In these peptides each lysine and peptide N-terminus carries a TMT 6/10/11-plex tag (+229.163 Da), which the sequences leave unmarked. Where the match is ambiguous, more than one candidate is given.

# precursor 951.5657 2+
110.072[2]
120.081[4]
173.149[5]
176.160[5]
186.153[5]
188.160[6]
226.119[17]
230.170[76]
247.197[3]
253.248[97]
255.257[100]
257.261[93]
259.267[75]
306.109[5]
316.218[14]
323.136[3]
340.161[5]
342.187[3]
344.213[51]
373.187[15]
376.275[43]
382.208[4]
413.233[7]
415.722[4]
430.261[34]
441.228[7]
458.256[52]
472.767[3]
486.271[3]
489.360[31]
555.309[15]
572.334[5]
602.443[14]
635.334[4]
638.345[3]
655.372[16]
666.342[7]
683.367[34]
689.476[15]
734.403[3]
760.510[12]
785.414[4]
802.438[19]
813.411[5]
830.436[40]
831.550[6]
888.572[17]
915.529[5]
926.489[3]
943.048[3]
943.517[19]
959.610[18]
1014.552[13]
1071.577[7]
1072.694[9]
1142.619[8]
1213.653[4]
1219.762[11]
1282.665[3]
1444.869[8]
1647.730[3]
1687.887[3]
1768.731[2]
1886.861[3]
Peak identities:
230.17 intact tag
458.26 b2
344.21 b1
376.28 y1
830.44 b5
683.37 b4
430.26 a2
489.36 y2
802.44 a5
943.52 b6
959.61 y8
888.57 y7
226.12 internal PQ
655.37 a4
373.19 internal PQF
555.31 b3
689.48 y4
602.44 y3
316.22 a1
1014.55 b7
760.51 y5
1219.76 y10
1072.69 y9
1142.62 b9
1444.87 y12
441.23 b2-NH3
666.34 b4-NH3
1071.58 b8
831.55 y6
340.16 internal NPQ
813.41 b5-NH3
915.53 a6
1213.65 b10
120.08 immonium F
926.49 b6-NH3
943.05 p-NH3++
486.27 internal PQFL
1282.67 b11-H2O
Call: NNPQFLAGAASILK (99%)
Chemical formula: C81[13C]8H146N20[15N]2O23
Calculated monoisotopic mass: 1901.1140 Da
Share of listed intensity explained: 59%
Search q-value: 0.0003
Protein's organism: Pisum sativum
Observed mass: 1901.117 Da
Residues the ladder does not order: none

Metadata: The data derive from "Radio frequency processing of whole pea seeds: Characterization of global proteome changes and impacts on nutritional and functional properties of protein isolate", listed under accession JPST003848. The biological material was derived from Lathyrus oleraceus subsp. oleraceus. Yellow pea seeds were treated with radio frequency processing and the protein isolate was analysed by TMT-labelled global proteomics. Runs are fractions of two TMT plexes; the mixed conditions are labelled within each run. Recorded for this sample: material: seed protein isolate. Digestion of the proteins employed trypsin. Spectrometer: Q Exactive.